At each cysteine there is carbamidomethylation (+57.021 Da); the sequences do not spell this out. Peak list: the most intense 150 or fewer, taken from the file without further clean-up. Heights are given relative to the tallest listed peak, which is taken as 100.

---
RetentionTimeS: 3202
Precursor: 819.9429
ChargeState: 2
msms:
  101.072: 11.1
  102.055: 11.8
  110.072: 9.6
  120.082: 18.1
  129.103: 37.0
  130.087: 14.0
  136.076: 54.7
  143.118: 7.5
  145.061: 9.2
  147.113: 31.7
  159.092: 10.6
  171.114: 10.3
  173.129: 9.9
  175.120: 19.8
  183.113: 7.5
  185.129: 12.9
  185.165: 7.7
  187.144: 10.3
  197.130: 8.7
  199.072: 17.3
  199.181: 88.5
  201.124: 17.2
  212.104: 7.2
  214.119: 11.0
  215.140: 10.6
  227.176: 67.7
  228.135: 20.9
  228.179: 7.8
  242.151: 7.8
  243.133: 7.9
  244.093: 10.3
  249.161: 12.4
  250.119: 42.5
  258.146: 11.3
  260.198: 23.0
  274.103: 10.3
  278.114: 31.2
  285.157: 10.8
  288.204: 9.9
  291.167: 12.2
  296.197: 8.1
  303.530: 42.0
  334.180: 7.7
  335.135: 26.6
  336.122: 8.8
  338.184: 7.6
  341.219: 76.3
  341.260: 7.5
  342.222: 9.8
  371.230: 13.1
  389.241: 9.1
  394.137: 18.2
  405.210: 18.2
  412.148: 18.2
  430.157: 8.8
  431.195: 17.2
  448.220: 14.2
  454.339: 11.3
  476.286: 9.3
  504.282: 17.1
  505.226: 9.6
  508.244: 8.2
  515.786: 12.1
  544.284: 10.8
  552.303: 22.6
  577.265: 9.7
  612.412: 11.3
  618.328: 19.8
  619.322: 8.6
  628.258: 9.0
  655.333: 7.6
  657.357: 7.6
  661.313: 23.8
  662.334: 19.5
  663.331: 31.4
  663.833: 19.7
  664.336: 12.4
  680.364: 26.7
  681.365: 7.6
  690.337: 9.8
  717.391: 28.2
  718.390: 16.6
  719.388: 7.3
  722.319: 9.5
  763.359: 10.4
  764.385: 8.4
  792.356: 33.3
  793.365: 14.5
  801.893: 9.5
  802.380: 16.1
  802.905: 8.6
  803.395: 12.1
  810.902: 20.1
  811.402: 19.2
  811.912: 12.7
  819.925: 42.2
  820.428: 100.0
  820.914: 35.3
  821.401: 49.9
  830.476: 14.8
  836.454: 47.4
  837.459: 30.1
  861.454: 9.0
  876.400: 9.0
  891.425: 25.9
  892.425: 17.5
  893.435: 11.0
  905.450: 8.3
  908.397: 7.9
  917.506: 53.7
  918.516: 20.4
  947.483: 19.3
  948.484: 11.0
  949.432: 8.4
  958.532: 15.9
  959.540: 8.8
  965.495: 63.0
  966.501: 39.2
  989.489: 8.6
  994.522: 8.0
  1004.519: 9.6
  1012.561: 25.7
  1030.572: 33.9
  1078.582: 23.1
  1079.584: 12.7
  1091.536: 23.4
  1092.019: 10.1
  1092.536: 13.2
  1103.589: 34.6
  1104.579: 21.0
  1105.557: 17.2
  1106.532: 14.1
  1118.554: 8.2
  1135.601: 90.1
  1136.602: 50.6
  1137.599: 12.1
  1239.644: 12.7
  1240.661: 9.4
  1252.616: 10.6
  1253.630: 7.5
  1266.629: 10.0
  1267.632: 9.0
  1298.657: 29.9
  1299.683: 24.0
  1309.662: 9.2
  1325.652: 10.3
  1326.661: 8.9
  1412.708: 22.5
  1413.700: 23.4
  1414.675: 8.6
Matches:
#1 LLNYGIEGVQYEIK: 99%
PTMs: none | Formula: C76H119N17O23 | Theoretical neutral mass: 1637.8665 Da | Intensity explained: 39% | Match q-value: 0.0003 | Source protein: ABC transporter substrate-binding protein (KB449_15430, A0ABT6TI00) | Position in protein: 397-410 | Observed mass: 1637.871 Da
Fragment annotation:
m/z 101.072: immonium Q
m/z 102.055: immonium E
m/z 129.103: y(1)-H2O
m/z 130.087: y(1)-NH3
m/z 136.076: immonium Y
m/z 147.113: y(1)
m/z 199.181: a(2)
m/z 227.176: b(2)
m/z 228.179: b(2) isotope
m/z 260.198: y(2)
m/z 285.157: int. GVQ
m/z 335.135: int. NYG
m/z 341.219: b(3)
m/z 342.222: b(3) isotope
m/z 371.230: y(3)-H2O
m/z 389.241: y(3)
m/z 448.220: int. LNYG
m/z 476.286: a(4)
m/z 504.282: b(4)
m/z 552.303: y(4)
m/z 657.357: b(6)-NH3
m/z 663.331: y(5)-NH3
m/z 664.336: y(5)-NH3 isotope
m/z 680.364: y(5)
m/z 681.365: y(5) isotope
m/z 836.454: y(7)
m/z 837.459: y(7) isotope
m/z 947.483: y(8)-H2O
m/z 948.484: y(8)-H2O isotope
m/z 965.495: y(8)
m/z 966.501: y(8) isotope
m/z 1078.582: y(9)
m/z 1079.584: y(9) isotope
m/z 1135.601: y(10)
m/z 1136.602: y(10) isotope
m/z 1137.599: y(10) 2nd isotope
m/z 1298.657: y(11)
m/z 1412.708: y(12)
m/z 1413.700: y(12) isotope

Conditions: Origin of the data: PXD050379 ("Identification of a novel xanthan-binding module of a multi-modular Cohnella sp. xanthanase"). Material from Cohnella sp. was analysed. Recorded for this sample: strain: 56 VKM B-36720; genome: JAZDQE000000000; material: culture supernatant (secretome); extract: in-gel tryptic digest. The digestion used trypsin. Fragment spectra were generated by HCD and measured on Q Exactive HF.